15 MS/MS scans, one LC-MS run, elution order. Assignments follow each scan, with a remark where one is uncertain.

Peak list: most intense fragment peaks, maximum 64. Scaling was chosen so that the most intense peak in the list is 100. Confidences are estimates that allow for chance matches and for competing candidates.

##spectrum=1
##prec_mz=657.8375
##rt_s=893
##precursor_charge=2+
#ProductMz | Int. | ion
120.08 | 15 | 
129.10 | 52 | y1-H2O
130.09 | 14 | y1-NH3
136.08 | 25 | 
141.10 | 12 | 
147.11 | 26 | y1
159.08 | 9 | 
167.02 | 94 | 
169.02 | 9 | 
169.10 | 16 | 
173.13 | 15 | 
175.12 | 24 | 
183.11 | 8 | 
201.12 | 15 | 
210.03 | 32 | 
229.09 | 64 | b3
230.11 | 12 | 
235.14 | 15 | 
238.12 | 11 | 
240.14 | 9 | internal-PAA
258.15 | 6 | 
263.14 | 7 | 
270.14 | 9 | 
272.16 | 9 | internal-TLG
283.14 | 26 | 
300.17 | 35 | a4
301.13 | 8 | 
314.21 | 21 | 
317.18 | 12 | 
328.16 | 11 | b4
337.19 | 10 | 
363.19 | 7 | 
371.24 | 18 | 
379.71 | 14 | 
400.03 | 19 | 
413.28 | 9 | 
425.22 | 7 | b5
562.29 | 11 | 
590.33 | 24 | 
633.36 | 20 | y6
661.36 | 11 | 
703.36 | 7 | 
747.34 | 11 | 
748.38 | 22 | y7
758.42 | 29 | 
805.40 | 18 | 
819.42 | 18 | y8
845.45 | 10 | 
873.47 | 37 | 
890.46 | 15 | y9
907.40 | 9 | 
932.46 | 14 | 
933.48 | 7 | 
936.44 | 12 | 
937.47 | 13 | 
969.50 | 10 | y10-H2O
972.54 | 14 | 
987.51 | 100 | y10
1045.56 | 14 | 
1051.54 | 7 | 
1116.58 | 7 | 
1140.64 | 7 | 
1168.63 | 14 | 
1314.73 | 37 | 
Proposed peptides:
* GGNVPAADNTLGTK 0.99
Protein: IPTL-CTERM protein sorting domain-containing protein (MELA_00855, A0A564ZIL9)
Position in protein: 158-171

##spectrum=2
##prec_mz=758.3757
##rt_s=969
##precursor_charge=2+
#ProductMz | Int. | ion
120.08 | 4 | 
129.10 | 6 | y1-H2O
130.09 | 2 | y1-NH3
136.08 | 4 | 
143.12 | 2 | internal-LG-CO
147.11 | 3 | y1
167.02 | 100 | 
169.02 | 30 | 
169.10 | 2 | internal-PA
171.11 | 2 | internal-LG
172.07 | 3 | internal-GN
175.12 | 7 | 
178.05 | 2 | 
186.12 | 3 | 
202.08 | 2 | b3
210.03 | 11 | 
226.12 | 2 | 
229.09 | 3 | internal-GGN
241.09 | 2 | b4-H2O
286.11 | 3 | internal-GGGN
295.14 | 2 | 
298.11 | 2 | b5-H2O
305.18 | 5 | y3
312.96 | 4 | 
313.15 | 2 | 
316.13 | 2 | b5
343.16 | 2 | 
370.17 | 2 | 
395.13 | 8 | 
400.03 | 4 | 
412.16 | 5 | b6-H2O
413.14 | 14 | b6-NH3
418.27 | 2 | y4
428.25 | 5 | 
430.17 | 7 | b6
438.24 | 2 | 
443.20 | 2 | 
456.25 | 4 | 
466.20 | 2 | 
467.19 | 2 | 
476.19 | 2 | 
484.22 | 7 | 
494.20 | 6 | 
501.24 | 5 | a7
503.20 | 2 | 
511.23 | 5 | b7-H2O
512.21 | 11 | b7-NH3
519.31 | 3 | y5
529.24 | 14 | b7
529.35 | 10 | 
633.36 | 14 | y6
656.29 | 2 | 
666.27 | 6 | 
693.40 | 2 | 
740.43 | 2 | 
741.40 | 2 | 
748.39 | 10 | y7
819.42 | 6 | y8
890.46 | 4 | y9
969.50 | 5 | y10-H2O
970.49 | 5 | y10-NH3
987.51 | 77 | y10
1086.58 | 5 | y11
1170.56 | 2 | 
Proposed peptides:
* SGGGGNVPAADNTLGTK 0.99
Protein: IPTL-CTERM protein sorting domain-containing protein (MELA_00855, A0A564ZIL9)
Position in protein: 155-171

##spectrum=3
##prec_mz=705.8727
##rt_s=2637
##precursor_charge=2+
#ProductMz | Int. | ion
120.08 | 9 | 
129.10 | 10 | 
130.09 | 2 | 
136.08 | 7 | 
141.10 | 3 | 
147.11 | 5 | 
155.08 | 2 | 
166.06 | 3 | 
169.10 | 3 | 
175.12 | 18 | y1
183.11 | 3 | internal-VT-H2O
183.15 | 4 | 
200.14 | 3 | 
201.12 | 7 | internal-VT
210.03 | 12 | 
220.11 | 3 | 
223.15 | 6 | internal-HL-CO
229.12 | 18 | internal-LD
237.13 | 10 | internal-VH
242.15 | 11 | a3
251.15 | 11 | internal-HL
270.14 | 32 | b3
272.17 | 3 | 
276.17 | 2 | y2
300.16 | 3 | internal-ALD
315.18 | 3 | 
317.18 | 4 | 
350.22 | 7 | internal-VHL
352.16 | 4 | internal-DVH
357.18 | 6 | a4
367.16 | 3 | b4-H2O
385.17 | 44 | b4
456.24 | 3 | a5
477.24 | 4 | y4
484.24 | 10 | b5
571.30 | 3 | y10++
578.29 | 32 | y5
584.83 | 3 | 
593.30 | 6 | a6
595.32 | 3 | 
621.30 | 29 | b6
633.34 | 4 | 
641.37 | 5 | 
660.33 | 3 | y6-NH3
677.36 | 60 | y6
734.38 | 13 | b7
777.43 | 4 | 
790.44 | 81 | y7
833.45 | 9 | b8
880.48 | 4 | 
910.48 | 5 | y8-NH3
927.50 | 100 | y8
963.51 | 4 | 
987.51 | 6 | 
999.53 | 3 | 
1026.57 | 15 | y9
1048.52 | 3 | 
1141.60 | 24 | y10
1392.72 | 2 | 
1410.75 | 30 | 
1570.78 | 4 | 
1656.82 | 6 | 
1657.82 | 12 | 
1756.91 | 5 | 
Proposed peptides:
* (fo)-GALDVHLVTNSTR 0.85
Protein: Uncharacterized protein (MELA_02082, A0A564ZLG0)
Position in protein: 180-192

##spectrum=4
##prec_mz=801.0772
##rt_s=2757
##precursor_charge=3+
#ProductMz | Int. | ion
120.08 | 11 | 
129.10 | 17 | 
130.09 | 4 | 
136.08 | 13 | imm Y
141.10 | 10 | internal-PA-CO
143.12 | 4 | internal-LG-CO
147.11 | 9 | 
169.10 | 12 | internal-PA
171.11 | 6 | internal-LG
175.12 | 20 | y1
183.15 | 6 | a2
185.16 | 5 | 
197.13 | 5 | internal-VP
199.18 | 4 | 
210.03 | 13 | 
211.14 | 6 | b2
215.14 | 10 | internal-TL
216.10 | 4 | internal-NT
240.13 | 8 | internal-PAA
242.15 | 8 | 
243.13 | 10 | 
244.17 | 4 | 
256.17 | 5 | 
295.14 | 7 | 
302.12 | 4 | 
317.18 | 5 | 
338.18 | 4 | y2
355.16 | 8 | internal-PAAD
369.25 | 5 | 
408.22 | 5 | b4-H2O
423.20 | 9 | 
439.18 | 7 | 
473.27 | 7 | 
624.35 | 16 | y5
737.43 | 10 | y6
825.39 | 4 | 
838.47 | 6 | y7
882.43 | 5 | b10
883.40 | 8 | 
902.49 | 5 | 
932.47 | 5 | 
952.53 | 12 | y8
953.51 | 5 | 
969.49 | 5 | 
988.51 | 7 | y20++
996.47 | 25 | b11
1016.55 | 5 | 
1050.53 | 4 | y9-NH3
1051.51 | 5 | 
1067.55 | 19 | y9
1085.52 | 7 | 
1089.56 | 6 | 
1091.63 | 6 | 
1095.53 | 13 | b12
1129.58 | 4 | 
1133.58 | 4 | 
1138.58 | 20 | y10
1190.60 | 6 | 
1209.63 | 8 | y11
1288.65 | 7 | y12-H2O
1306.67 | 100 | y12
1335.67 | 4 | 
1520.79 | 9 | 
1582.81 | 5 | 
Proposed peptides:
* LPNTLS(fo)GGGGNVPAADNTLGTKYR 0.80

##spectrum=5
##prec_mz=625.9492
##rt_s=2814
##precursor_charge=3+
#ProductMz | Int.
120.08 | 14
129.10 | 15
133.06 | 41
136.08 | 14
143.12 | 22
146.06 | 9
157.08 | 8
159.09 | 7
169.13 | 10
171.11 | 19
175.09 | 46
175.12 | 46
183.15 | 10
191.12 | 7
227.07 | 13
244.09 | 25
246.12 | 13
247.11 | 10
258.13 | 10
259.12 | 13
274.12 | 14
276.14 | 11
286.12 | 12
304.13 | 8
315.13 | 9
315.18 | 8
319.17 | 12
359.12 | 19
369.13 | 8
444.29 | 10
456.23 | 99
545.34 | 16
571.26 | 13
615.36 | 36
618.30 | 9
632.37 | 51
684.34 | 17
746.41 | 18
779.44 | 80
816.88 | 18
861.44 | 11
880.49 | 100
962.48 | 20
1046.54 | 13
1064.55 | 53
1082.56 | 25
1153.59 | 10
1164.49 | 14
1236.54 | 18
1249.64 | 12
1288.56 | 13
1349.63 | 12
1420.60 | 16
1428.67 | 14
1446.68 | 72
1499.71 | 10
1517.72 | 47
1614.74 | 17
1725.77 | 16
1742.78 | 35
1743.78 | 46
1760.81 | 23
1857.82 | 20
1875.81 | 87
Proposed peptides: unassigned

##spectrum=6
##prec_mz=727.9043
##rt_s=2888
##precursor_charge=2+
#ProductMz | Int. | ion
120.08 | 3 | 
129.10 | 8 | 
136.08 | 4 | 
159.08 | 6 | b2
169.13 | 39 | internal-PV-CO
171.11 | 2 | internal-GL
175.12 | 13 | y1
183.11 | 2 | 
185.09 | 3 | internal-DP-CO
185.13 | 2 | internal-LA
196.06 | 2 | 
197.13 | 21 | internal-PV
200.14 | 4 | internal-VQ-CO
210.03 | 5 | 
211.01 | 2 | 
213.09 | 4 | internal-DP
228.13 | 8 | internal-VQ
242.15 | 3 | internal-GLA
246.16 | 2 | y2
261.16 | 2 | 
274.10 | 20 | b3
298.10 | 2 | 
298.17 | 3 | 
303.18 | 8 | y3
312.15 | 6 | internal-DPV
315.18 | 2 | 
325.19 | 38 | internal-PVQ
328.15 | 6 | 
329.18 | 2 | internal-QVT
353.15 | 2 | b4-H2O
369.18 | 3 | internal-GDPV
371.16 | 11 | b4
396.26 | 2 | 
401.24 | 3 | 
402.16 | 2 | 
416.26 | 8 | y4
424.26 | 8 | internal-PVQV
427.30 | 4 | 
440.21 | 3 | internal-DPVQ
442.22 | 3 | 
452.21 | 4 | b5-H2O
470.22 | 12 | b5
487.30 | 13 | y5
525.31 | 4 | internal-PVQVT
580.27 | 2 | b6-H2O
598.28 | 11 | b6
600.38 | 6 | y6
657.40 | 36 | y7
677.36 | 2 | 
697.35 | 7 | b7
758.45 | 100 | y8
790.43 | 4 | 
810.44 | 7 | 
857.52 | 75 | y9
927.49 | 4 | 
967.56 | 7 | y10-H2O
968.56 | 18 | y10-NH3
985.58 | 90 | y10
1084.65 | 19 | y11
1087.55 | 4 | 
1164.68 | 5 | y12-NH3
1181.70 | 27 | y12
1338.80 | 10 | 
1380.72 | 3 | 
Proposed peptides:
* TGDPVQVTGLALGAR 0.99
Protein: IPTL-CTERM protein sorting domain-containing protein (MELA_00855, A0A564ZIL9)
Position in protein: 58-72

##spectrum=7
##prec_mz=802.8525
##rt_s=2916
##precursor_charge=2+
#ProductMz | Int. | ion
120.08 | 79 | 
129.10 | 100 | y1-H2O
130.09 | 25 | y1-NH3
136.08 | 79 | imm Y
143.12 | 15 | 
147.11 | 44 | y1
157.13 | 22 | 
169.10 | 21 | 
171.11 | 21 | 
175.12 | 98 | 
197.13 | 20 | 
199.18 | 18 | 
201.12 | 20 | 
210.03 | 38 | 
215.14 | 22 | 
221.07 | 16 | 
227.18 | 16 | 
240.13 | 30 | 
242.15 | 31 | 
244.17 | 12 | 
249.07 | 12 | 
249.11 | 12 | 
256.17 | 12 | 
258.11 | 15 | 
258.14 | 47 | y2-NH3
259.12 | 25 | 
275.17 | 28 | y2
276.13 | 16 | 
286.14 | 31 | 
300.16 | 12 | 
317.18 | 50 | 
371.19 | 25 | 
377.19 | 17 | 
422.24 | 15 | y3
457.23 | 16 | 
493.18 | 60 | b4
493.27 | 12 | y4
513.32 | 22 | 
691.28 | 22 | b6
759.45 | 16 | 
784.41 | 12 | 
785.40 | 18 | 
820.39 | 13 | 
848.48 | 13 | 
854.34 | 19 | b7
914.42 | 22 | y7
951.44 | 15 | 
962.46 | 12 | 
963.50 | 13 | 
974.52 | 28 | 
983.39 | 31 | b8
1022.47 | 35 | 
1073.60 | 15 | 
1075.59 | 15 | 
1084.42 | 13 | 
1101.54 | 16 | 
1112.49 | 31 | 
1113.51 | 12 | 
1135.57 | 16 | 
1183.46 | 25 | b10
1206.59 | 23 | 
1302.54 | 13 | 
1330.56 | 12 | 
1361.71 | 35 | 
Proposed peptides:
* M(ox)FT(-h2o)DPTYEEAFQK 0.35
* M(ox)FTD(-h2o)PTYEEAFQK 0.35
* M(ox)FTDPT(-h2o)YEEAFQK 0.15
Protein: Nitric-oxide reductase (MELA_02434, A0A564ZL33)
Position in protein: 182-194

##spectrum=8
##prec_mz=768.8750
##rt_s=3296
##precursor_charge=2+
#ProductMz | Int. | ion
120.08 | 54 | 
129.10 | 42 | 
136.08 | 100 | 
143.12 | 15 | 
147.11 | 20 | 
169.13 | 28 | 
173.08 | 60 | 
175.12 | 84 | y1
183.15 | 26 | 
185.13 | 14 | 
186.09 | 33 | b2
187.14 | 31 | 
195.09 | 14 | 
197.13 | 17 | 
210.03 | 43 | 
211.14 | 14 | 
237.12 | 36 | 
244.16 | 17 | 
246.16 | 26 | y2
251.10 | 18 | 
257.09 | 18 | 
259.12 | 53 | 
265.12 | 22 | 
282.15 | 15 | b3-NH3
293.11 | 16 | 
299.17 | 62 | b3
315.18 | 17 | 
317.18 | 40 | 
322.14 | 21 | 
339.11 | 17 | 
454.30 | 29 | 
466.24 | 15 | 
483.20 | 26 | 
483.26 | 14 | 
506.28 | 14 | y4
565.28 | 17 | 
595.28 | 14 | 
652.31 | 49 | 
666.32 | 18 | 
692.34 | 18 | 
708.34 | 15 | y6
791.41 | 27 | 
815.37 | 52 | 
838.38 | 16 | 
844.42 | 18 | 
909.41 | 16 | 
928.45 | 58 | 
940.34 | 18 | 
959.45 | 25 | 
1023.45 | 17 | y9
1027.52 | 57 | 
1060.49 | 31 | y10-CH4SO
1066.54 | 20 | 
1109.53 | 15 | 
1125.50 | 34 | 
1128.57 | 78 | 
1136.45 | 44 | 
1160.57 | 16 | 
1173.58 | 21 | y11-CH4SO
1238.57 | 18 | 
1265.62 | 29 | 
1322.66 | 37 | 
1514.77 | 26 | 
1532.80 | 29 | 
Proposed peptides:
* QGILTDAESDLM(ox)AR selected as M+1 0.85
Protein: Nitrite reductase (MELA_00586, A0A564ZFX2)
Position in protein: 98-111

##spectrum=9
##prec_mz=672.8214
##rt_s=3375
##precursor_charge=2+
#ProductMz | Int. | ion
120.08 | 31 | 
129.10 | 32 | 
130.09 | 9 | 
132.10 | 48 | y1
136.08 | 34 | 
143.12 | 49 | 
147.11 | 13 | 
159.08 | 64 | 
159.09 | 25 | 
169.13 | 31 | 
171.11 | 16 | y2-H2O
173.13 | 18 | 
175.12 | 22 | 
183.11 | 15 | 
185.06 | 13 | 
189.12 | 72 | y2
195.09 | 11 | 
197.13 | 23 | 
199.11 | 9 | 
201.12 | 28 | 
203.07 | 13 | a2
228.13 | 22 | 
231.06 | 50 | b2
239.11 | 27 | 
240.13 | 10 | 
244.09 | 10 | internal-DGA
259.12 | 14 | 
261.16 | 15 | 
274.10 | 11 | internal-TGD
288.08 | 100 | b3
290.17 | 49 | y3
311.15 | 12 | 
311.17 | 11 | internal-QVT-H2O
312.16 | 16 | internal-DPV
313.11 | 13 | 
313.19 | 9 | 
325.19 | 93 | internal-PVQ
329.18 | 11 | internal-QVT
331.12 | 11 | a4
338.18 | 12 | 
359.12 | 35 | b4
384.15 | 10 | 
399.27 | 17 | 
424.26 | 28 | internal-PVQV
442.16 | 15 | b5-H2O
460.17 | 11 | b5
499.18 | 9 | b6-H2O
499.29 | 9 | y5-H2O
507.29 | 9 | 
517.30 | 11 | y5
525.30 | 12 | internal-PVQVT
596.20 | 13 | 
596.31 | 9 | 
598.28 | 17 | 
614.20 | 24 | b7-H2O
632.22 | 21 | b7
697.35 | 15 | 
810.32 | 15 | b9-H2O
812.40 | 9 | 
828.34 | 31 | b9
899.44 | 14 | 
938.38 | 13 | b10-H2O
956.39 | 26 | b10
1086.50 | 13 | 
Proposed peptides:
* DDGATGDPVQVTGL 0.99
Protein: IPTL-CTERM protein sorting domain-containing protein (MELA_00855, A0A564ZIL9)
Position in protein: 54-67

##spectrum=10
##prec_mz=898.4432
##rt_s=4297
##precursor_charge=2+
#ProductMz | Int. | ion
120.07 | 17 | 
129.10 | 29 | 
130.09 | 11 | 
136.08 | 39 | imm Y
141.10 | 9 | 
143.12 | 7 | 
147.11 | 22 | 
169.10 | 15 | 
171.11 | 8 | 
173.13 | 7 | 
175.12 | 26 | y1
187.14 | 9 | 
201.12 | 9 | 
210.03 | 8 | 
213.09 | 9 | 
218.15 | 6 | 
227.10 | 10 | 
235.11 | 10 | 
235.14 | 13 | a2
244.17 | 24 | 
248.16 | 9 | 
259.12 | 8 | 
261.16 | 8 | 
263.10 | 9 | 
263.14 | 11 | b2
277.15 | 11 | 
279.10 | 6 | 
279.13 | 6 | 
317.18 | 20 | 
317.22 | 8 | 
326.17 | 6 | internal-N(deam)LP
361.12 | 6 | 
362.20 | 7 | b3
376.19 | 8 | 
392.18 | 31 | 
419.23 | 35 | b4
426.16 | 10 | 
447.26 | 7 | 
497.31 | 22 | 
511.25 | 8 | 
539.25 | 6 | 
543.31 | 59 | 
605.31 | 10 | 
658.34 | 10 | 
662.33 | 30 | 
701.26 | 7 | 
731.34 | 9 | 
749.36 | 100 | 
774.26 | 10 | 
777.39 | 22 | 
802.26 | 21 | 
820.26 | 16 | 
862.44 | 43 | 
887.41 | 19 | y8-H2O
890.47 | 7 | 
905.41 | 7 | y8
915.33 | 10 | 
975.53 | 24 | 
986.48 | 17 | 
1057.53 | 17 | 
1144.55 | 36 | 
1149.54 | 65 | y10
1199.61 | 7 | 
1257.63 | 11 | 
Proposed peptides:
* VYVGN(deam)LPFDMDANAIR 0.30
* VYVGNLPFDMDANAIR selected as M+1 0.10

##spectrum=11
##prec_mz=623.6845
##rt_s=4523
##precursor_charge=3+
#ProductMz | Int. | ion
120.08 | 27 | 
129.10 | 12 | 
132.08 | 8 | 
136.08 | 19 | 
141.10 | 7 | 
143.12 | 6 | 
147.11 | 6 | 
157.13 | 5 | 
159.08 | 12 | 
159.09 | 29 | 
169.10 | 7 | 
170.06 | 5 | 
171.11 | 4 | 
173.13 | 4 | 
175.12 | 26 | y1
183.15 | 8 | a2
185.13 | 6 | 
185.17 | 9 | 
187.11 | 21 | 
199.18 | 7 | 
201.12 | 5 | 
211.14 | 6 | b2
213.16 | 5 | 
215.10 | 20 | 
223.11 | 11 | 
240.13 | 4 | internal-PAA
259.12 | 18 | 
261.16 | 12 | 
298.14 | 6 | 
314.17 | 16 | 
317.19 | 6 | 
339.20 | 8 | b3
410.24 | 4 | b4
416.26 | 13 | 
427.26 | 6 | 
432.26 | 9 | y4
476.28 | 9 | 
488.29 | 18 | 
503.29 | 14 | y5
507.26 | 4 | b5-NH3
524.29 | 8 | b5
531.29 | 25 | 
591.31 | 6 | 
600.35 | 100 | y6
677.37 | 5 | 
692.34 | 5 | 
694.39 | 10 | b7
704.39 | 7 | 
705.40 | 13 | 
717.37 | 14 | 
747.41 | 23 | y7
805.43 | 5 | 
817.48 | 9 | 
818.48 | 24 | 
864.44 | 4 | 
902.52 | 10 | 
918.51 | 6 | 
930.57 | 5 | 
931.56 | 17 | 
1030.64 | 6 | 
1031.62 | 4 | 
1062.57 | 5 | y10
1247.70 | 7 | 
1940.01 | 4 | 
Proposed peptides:
* PLQANVAIDSLFPAASVR 0.99
Protein: IPTL-CTERM protein sorting domain-containing protein (MELA_00855, A0A564ZIL9)
Position in protein: 90-107

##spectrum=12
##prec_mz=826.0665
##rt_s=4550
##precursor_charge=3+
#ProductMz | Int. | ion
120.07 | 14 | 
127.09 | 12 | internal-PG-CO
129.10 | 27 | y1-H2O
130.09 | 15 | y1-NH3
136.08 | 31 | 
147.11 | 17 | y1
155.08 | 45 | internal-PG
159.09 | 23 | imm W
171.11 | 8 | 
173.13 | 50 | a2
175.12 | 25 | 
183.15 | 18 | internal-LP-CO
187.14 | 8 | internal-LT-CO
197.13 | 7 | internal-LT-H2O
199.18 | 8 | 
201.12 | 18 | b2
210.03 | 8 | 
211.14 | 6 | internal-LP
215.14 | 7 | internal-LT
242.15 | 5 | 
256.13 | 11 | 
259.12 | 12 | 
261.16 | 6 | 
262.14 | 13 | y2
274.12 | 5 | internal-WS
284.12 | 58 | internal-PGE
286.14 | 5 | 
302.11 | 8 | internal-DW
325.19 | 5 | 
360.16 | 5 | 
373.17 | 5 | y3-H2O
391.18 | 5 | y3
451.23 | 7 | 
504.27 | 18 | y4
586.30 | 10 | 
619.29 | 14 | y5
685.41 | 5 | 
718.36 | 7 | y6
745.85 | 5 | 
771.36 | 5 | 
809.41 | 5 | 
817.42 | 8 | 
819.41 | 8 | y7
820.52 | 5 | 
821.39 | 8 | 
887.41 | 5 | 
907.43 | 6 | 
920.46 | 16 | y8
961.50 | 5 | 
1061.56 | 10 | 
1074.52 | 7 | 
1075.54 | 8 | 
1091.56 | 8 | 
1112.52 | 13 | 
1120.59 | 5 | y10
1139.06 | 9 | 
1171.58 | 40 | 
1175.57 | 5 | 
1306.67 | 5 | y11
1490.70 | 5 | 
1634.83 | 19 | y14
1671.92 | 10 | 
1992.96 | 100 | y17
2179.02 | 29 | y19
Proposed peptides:
* SLPGEPFNGRDWSLTTVDLEN(deam)K 0.90
Protein: Nitric-oxide reductase (MELA_02434, A0A564ZL33)
Position in protein: 277-298

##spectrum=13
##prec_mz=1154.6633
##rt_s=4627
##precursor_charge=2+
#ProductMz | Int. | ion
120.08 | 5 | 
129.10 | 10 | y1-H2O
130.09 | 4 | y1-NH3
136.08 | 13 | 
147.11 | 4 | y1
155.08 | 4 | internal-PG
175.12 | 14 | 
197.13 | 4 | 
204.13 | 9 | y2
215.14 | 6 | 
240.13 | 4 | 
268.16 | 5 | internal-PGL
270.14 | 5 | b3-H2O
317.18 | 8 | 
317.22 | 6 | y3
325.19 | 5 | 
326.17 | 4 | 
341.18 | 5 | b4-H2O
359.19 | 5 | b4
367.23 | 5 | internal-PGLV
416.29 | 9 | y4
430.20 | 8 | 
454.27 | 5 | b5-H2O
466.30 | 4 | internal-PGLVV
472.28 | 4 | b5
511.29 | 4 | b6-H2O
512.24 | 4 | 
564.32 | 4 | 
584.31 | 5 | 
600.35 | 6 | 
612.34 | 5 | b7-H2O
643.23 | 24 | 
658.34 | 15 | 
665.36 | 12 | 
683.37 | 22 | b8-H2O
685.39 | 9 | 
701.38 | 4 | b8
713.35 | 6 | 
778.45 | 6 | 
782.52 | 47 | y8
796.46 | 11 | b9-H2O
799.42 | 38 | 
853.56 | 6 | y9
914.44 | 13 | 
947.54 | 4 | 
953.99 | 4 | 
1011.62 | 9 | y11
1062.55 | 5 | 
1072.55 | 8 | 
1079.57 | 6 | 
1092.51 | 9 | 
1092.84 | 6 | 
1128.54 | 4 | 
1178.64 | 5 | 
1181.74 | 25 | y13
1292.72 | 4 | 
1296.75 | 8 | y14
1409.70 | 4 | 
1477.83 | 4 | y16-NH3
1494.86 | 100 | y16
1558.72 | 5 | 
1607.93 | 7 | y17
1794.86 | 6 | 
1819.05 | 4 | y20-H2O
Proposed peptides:
* TSVALGTALPTDGIGTAPGLVVIGK 0.99
Protein: IPTL-CTERM protein sorting domain-containing protein (MELA_00855, A0A564ZIL9)
Position in protein: 181-205

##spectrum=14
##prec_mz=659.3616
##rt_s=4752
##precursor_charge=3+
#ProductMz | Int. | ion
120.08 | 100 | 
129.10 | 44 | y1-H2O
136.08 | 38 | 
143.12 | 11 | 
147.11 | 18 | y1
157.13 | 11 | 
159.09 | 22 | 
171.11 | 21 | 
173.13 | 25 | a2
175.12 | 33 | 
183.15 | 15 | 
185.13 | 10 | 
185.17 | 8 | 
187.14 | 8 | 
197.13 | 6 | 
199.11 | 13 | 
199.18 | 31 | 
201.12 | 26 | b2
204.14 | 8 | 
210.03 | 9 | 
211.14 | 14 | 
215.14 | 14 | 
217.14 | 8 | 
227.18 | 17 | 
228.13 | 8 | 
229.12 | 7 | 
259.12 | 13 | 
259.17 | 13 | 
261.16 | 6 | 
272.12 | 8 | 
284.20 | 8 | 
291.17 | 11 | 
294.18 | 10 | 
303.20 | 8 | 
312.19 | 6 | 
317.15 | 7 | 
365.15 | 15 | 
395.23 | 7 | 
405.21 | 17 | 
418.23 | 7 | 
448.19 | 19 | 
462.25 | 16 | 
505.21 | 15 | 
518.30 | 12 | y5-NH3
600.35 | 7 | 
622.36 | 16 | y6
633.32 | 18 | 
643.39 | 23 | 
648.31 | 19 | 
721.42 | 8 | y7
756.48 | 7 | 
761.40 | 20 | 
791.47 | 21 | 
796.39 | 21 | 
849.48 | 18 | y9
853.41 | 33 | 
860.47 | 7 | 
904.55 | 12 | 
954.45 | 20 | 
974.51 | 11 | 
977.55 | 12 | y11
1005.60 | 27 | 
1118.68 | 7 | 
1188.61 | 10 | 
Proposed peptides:
* SLLTPGSTLEGAGAVSGFLAK 0.90
Protein: IPTL-CTERM protein sorting domain-containing protein (MELA_00855, A0A564ZIL9)
Position in protein: 215-235

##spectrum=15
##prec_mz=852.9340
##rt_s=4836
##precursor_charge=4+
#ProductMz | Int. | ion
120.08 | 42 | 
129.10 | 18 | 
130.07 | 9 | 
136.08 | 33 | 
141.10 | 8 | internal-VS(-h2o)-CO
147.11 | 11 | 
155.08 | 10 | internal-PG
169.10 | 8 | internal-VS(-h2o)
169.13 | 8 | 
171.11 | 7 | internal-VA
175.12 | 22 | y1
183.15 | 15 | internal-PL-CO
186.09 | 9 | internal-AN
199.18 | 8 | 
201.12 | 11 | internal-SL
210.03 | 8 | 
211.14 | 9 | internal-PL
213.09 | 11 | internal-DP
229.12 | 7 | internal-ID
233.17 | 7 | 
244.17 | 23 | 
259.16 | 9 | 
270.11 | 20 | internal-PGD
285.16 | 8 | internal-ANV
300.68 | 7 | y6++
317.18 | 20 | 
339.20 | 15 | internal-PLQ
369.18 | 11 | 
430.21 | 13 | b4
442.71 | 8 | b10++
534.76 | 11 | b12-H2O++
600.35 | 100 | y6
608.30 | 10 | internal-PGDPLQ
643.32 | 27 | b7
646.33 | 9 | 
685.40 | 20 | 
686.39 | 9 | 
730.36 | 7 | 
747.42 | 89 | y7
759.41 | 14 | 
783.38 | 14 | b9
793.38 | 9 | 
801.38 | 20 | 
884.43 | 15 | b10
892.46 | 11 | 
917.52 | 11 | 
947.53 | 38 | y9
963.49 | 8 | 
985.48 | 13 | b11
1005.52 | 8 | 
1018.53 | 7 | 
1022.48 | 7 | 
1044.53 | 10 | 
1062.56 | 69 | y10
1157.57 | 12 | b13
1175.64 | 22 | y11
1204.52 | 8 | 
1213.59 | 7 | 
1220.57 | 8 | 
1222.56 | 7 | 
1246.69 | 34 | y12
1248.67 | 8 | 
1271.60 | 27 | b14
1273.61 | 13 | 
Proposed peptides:
* RSADGGVS(-h2o)ATTTANPGDPLQANVAIDSLFPAASVR 0.20
* RSADGGVSAT(-h2o)TTANPGDPLQANVAIDSLFPAASVR 0.15

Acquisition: Sample organism: Candidatus Methylomirabilis lanthanidiphila. The study asks what gives Methylomirabilis lanthanidiphila its polygonal cell shape and identifies its surface layer (S-layer) protein. S-layer patches were enriched from an anaerobic methane-oxidizing bioreactor enrichment culture by SDS boiling and ultracentrifugation, then digested in solution and analysed by shotgun proteomics, including a check for glycosylation. Experimental condition: material: enriched S-layer patches from bioreactor enrichment culture; medium: nitrite mineral medium with methane; extract: S-layer enrichment (SDS boiling, ultracentrifugation). The proteins were cleaved with trypsin. Instrument = Q Exactive.